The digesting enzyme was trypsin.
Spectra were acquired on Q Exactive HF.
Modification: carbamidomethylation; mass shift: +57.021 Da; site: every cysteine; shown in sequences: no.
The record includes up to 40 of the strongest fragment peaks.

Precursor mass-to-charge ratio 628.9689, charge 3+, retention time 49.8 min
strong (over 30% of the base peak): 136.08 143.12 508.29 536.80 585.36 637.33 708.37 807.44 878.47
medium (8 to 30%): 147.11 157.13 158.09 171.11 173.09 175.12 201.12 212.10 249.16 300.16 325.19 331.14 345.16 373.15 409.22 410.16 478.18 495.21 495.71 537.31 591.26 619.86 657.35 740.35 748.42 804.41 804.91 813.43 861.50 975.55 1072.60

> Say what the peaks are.
* 175.12 = y1
* 409.22 = y3
* 508.29 = y4
* 637.33 = y5
* 708.37 = y6
* 807.44 = y7
* 878.47 = y8
* 171.11 = b2
* 331.14 = b3
* 478.18 = b4
* 591.26 = b5
* 158.09 = y1-NH3
* 143.12 = a2
* 173.09 = internal TA
* 201.12 = internal IS
* 300.16 = internal VAE

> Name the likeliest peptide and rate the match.
AVCM[Oxidation]ISNNTAVAEVFSR
Conf.: 99%